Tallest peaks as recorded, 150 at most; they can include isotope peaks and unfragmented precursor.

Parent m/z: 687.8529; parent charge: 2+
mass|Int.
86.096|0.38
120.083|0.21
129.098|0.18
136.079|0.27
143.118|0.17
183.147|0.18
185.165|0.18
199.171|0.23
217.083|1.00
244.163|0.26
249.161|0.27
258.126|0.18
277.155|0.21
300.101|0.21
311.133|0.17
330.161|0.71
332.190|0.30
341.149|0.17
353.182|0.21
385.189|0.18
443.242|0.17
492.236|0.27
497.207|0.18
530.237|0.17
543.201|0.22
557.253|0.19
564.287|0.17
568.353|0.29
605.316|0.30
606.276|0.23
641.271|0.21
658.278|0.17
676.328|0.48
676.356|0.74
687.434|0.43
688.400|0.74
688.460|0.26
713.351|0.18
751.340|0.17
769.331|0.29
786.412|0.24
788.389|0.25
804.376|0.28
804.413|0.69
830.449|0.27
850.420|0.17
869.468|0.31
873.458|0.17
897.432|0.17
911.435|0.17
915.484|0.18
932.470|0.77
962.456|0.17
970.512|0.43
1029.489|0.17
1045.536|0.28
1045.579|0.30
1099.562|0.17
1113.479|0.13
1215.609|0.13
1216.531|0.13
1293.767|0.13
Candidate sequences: {"SELLQQALC[Carbamidomethyl]NAK": "very high"}
Calculated monoisotopic mass: 1373.6973 Da
Precursor mass error: -4.4 ppm
Share of listed intensity explained: 33%
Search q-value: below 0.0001
Neutral mass: 1373.691 Da
Fragment ions: immonium L/I (86.096), b2+ (217.083), b3+ (330.161), y3+ (332.190), b4+ (443.242), y4+ (492.236), y5+ (605.316), y6+ (676.356), y7+ (804.413), y8+ (932.470), y9+ (1045.536)

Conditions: The sample derives from Homo sapiens. Digest: trypsin. For these measurements the instrument was TripleTOF 5600.